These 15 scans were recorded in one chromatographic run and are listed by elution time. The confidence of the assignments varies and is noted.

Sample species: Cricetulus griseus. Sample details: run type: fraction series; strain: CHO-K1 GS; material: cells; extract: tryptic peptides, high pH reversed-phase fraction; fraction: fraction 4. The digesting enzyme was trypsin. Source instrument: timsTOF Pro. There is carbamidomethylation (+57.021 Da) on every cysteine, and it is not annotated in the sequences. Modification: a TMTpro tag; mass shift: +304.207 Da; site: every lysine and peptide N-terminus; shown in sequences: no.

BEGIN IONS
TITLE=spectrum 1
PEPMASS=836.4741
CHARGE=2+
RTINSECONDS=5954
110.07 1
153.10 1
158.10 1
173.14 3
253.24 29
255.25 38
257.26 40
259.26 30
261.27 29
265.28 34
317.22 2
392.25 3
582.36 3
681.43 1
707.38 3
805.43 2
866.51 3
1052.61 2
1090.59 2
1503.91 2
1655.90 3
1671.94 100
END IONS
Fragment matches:
m/z 866.51: y5
m/z 392.25: b1
m/z 707.38: b4
m/z 582.36: y2
m/z 1090.59: b8
m/z 1052.61: y7
m/z 681.43: y3
ID: SPMSVNAVMK
Est. probability: 0.90
Alternative assignments: none close

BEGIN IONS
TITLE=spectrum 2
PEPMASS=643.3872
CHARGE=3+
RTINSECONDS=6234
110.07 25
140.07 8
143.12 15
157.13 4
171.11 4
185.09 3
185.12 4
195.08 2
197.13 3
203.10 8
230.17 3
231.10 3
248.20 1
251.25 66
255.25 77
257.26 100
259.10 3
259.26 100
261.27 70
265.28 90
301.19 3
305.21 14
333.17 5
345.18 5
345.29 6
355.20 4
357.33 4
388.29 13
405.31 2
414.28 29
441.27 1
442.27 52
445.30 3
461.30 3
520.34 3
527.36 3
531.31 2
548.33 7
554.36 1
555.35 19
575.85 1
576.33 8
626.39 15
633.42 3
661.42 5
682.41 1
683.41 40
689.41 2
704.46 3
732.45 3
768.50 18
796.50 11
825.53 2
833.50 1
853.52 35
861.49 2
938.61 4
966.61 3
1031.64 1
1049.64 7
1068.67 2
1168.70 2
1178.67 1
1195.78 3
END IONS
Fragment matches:
m/z 442.27: b1
m/z 683.41: b4
m/z 853.52: b6
m/z 414.28: a1
m/z 110.07: imm. H
m/z 555.35: b2
m/z 768.50: a5
m/z 626.39: b3
m/z 305.21: cleaved tag
m/z 796.50: b5
m/z 548.33: y2
m/z 1049.64: b8-H2O
m/z 661.42: y3
m/z 938.61: a7
m/z 527.36: a2
m/z 966.61: b7
m/z 732.45: y4
m/z 825.53: a6
m/z 861.49: y5
m/z 531.31: y2-NH3
m/z 1178.67: b9-H2O
ID: HLAGLGLTEAID(-18.01)K
Est. probability: 0.90
Alternative assignments: none close

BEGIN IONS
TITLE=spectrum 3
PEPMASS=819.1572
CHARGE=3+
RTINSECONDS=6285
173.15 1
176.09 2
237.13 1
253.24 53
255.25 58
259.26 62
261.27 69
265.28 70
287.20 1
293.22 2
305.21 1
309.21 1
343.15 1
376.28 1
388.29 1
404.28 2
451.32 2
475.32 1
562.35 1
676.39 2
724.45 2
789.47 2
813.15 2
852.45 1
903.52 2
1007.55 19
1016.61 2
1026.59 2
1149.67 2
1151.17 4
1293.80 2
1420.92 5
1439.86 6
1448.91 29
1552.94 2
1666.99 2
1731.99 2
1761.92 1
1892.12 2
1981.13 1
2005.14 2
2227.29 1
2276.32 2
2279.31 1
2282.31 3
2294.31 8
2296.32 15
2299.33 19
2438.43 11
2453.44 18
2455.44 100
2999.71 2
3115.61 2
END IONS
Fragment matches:
m/z 2455.44: precursor
m/z 1448.91: b8
m/z 1007.55: y6
m/z 1439.86: y7
m/z 1420.92: a8
m/z 1026.59: y13++
m/z 903.52: b6
m/z 724.45: y3
m/z 813.15: precursor-H2O+++
m/z 1731.99: b11
m/z 2005.14: b13
m/z 1552.94: y8
m/z 676.39: b4
m/z 1016.61: b7
m/z 1666.99: y9
m/z 404.28: b1
m/z 451.32: y1
m/z 789.47: b5
m/z 376.28: a1
m/z 562.35: b3
m/z 1981.13: y12
m/z 305.21: cleaved tag
m/z 475.32: b2
ID: VASNLNLKPGECLK
Est. probability: 0.90
Alternative assignments: none close

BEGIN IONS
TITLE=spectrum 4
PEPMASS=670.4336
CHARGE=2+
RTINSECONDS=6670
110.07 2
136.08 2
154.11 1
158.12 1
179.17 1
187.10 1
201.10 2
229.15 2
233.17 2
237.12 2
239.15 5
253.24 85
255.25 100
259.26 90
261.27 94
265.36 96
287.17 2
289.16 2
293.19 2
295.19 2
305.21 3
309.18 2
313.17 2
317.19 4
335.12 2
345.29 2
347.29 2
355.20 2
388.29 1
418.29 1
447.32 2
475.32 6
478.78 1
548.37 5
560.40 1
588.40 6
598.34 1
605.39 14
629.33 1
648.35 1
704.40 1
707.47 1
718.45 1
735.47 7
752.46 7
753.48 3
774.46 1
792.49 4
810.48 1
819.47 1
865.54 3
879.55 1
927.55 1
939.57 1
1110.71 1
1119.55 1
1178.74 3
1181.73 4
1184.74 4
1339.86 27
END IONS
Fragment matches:
m/z 605.39: y3
m/z 752.46: y4
m/z 735.47: b4
m/z 588.40: b3
m/z 475.32: b2
m/z 548.37: y2
m/z 792.49: b5
m/z 865.54: y5
m/z 305.21: cleaved tag
m/z 447.32: a2
m/z 707.47: a4
m/z 560.40: a3
ID: GILFGPK
Est. probability: 0.40
Alternative assignments: anything else, 0.60

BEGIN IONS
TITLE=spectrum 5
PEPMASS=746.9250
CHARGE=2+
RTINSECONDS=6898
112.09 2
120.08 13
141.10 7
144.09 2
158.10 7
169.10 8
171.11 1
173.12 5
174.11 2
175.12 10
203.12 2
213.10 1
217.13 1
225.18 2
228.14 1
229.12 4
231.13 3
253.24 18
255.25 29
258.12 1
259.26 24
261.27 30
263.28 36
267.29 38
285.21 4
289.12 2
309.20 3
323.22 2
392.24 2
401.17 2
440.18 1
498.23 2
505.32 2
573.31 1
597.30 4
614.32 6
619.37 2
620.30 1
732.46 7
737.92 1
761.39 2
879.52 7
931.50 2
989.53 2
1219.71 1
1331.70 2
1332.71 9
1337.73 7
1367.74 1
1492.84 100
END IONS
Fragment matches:
m/z 1492.84: precursor
m/z 120.08: imm. F
m/z 175.12: y1
m/z 158.10: y1-NH3
m/z 879.52: b6
m/z 732.46: b5
m/z 614.32: y6
m/z 597.30: y6-NH3
m/z 761.39: y7
m/z 931.50: y9
m/z 392.24: b1
m/z 112.09: imm. R-NH3
m/z 619.37: b4
m/z 737.92: precursor-H2O++
ID: SLGGLFPAAEAR
Est. probability: 0.90
Alternative assignments: none close

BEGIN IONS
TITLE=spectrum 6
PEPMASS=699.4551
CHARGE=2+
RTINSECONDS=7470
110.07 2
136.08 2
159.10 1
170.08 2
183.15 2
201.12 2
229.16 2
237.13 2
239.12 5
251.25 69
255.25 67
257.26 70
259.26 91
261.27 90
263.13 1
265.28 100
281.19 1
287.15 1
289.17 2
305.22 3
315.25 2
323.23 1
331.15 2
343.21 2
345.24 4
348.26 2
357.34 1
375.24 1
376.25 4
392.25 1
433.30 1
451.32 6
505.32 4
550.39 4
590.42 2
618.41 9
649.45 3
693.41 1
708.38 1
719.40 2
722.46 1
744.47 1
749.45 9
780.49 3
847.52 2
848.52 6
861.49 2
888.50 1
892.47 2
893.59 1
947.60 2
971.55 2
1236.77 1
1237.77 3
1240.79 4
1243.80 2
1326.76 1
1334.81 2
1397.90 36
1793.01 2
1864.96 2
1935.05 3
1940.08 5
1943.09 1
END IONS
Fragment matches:
m/z 1397.90: precursor
m/z 749.45: b4
m/z 618.41: b3
m/z 848.52: b5
m/z 451.32: y1
m/z 550.39: y2
m/z 780.49: y4
m/z 649.45: y3
m/z 590.42: a3
m/z 947.60: b6
m/z 392.25: b1
m/z 893.59: y5
ID: SLLMVVK
Est. probability: 0.80
Alternative assignments: anything else, 0.20

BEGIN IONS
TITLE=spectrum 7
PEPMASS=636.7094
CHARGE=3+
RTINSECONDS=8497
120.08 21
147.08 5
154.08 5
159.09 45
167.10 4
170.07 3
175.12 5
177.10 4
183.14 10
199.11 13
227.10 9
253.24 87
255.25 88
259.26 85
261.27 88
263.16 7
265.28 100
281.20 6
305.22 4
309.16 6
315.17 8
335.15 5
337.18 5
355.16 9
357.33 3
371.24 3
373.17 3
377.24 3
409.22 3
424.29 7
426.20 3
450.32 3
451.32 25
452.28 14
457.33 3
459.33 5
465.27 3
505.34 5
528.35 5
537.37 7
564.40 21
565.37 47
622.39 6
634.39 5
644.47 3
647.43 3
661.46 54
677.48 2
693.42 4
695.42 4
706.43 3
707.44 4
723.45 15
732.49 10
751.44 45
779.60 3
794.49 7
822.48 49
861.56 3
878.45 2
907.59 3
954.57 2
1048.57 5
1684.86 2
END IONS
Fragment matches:
m/z 661.46: y3
m/z 822.48: b4
m/z 565.37: b2
m/z 159.09: imm. W
m/z 751.44: b3
m/z 451.32: y1
m/z 564.40: y2
m/z 120.08: imm. F
m/z 723.45: a3
m/z 452.28: b1
m/z 732.49: y4
m/z 355.16: PEQ internal
m/z 537.37: a2
m/z 424.29: a1
m/z 794.49: a4
m/z 1048.57: b6
m/z 305.22: cleaved tag
m/z 426.20: APEQ internal
m/z 954.57: precursor++
ID: FLWAPEQAPLK
Est. probability: 0.99
Alternative assignments: none close

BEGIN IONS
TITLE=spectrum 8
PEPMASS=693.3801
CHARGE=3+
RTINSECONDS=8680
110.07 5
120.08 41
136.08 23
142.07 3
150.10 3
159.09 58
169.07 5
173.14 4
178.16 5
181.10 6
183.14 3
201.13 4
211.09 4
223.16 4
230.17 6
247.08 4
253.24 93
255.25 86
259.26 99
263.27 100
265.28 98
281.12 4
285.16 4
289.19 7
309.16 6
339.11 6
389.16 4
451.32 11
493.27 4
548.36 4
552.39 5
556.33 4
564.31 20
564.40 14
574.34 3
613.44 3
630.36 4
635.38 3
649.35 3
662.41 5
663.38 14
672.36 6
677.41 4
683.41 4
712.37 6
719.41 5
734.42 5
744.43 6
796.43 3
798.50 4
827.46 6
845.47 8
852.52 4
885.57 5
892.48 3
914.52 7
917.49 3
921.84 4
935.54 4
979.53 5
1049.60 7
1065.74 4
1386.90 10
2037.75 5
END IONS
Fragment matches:
m/z 159.09: imm. W
m/z 120.08: imm. F
m/z 564.31: b3
m/z 663.38: b4
m/z 564.40: y2
m/z 451.32: y1
m/z 979.53: b8
m/z 734.42: b5
m/z 798.50: y4
m/z 493.27: b2
m/z 892.48: b7
ID: GMAVATGSWDSFLK
Est. probability: 0.90
Alternative assignments: none close

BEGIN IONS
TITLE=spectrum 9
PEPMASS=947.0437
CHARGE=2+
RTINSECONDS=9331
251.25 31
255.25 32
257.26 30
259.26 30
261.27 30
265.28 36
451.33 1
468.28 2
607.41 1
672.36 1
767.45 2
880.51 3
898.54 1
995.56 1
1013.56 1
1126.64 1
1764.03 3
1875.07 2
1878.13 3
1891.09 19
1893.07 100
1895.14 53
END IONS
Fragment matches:
m/z 1893.07: precursor
m/z 880.51: y5
m/z 468.28: b1
m/z 767.45: y4
m/z 898.54: b5
m/z 451.33: y1
m/z 1013.56: b6
m/z 607.41: y3
m/z 672.36: b3
m/z 1126.64: b7
m/z 995.56: y6
ID: YFGLLDICGVK
Est. probability: 0.90
Alternative assignments: none close

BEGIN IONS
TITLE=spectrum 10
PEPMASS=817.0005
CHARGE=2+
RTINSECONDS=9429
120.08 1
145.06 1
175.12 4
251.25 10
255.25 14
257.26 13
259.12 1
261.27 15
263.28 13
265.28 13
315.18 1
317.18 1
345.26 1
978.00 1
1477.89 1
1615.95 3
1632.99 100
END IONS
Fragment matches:
m/z 1632.99: precursor
m/z 175.12: y1
ID: SNTIQSIIAIIR
Est. probability: 0.60
Alternative assignments: anything else, 0.40

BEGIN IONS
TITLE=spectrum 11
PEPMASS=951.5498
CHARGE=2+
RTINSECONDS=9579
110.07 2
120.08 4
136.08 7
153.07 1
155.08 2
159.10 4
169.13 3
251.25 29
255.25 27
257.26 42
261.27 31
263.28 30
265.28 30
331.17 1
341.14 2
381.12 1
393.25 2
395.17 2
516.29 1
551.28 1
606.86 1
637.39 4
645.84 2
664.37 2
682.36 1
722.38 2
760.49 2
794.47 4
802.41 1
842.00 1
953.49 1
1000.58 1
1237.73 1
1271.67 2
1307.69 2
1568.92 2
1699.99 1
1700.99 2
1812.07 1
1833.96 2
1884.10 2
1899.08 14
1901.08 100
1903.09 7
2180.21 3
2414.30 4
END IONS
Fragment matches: no assignments
ID: unassigned

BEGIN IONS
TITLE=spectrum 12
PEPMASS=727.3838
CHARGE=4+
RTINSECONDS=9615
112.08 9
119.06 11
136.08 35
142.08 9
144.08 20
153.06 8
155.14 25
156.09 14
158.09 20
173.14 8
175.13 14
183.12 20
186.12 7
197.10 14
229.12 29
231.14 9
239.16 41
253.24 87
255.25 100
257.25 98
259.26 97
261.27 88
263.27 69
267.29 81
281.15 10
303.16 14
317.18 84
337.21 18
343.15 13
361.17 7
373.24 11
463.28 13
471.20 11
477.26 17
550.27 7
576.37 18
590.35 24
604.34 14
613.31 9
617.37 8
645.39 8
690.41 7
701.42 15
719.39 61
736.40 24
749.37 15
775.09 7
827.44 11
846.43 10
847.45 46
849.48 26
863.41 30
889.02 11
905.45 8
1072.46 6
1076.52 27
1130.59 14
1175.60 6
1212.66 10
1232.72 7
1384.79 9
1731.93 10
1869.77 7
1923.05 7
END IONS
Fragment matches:
m/z 719.39: b4
m/z 847.45: b5
m/z 863.41: y8
m/z 1076.52: y10
m/z 590.35: b3
m/z 158.09: y1-NH3
m/z 477.26: b2
m/z 749.37: y7
m/z 1130.59: b8-H2O
m/z 550.27: y5
m/z 1175.60: y11
ID: GDLEQLTSLLQNNVNVNAQNGFGR with an M+1 precursor
Est. probability: 0.85
Alternative assignments: anything else, 0.15

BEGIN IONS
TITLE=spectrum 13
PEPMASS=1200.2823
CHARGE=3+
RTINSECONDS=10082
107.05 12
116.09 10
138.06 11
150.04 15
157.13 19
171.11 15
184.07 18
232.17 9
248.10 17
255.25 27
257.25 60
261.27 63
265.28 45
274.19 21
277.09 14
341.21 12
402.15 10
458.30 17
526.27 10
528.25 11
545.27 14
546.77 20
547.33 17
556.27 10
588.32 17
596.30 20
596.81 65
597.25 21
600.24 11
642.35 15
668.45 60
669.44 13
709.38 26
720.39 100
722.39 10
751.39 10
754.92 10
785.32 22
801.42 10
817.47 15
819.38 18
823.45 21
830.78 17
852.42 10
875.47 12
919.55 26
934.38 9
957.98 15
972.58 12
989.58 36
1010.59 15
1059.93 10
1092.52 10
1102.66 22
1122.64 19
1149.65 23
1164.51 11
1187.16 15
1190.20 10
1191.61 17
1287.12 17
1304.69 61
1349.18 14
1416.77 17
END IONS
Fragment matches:
m/z 720.39: b4
m/z 1304.69: b10
m/z 668.45: y6
m/z 989.58: y9
m/z 1102.66: y10
m/z 274.19: y2
m/z 588.32: b3-H2O
m/z 1191.61: b9
m/z 458.30: y4
m/z 1092.52: b8
ID: DSVNPGM(+15.99)AVLLGCGALSSTCGQLASYPLALVR with an M+1 precursor
Est. probability: 0.80
Alternative assignments: DSVNPGM(+15.99)AVLLGCGALSSTCGQ(+0.98)LASYPLALVR, 0.05; anything else, 0.15
The 1 Da shift has two readings: isotope or deamidation.

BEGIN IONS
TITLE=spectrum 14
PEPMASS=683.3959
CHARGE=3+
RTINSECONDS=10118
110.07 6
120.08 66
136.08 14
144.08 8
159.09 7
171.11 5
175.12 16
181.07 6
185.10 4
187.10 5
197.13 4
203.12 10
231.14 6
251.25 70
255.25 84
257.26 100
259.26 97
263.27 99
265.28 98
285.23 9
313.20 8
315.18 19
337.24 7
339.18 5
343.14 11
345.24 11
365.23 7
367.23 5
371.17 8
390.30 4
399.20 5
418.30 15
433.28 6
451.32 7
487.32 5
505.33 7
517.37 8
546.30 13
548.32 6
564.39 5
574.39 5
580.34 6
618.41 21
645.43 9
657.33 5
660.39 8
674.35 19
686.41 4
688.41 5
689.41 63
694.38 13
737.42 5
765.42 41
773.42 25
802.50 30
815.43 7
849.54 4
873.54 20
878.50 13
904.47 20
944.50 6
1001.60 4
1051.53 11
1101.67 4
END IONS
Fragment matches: no assignments
ID: none found

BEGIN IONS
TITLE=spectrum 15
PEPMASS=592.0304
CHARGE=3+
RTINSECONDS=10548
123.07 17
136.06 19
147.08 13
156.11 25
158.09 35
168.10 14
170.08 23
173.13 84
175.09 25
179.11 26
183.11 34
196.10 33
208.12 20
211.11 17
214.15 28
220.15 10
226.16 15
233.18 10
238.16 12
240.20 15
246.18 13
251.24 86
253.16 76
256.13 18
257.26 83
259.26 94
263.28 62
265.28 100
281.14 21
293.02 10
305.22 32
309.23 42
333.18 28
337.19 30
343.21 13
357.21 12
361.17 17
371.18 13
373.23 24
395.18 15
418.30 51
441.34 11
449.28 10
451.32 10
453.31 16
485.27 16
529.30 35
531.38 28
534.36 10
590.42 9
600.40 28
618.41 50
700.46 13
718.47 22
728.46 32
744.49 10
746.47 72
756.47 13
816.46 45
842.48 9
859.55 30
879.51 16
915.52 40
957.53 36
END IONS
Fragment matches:
m/z 746.47: b4
m/z 418.30: b1
m/z 618.41: b3
m/z 816.46: y8
m/z 915.52: y9
m/z 529.30: y5
m/z 158.09: y1-NH3
m/z 728.46: b4-H2O
m/z 859.55: b5
m/z 531.38: b2
m/z 600.40: b3-H2O
m/z 718.47: a4
m/z 590.42: a3
ID: LISQIVSSIT(-18.01)ASLR
Est. probability: 0.50
Alternative assignments: LISQIVSSITAS(-18.01)LR, 0.35; anything else, 0.15
The site of the modification is ambiguous.